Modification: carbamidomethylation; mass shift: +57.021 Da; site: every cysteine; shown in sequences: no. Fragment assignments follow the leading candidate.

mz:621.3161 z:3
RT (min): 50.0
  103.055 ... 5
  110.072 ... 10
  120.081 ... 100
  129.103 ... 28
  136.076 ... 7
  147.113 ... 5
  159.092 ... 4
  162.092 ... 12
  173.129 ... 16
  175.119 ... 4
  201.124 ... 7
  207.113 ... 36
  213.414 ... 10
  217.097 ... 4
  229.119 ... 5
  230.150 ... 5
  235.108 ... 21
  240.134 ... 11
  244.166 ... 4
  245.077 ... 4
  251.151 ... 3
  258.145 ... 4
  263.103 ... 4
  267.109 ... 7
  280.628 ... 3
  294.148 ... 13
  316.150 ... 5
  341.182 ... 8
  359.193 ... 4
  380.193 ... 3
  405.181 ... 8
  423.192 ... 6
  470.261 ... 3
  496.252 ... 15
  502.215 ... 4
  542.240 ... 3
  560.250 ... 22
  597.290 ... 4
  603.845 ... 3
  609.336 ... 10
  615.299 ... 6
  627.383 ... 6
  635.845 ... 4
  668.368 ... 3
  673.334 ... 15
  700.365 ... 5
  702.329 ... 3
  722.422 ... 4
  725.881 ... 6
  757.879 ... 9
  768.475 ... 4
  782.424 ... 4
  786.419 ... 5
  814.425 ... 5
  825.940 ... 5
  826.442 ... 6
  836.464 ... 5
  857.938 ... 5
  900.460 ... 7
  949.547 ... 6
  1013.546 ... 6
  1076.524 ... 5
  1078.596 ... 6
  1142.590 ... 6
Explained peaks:
mz,ion
147.11,y1+ +K
294.15,y2+ +M(+15.99)
423.19,y3+ +E
560.25,y4+ +H
280.63,y4++
673.33,y5+ +L
786.42,y6+ +I
900.46,y7+ +N
1013.55,y8+ +L
1142.59,y9+ +E
635.85,y10++ +K
700.37,y11++ +E
757.88,y12++ +D
814.43,y13++ +I
857.94,y14++ +S
235.11,b2+ +FS
1076.52,b9+
129.10,y1-H2O+
230.15,y2-CH4SO+
359.19,y3-CH4SO+
405.18,y3-H2O+
496.25,y4-CH4SO+
542.24,y4-H2O+
609.34,y5-CH4SO+
722.42,y6-CH4SO+
836.46,y7-CH4SO+
949.55,y8-CH4SO+
1078.60,y9-CH4SO+
603.85,y10-CH4SO++
668.37,y11-CH4SO++
725.88,y12-CH4SO++
782.42,y13-CH4SO++
825.94,y14-CH4SO++
217.10,b2-H2O+
207.11,a2+
173.13,int. SI-CO
201.12,int. SI
229.12,int. ID
240.13,int. EK-H2O
245.08,int. DE
251.15,int. LH
258.15,int. EK
267.11,int. HE
316.15,int. SID
380.19,int. LHE
470.26,int. ELNI
502.22,int. DEKE
110.07,imm(H)
120.08,imm(F)
826.44,y14-CH4SO++ 13C
Best match: FSIDEKELNILHEM(+15.99)K [99%]
Mods: oxidation on M14 | Elemental formula: C82H132N20O27S | Calculated monoisotopic mass: 1860.9292 Da | Matched intensity: 86% | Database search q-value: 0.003 | Protein: Integrin alpha-4 (ITGA4, P13612) | Protein positions: 284-298 | Specificity: one end was not made by the enzyme

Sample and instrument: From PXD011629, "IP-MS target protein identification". Recorded for this sample: material: SDS-PAGE gel band of immunoprecipitate; treatment: immunoprecipitation with monoclonal antibody; extract: antibody pull-down, in-gel digest. Enzymatic digestion was performed using trypsin. Fragmentation was done with HCD.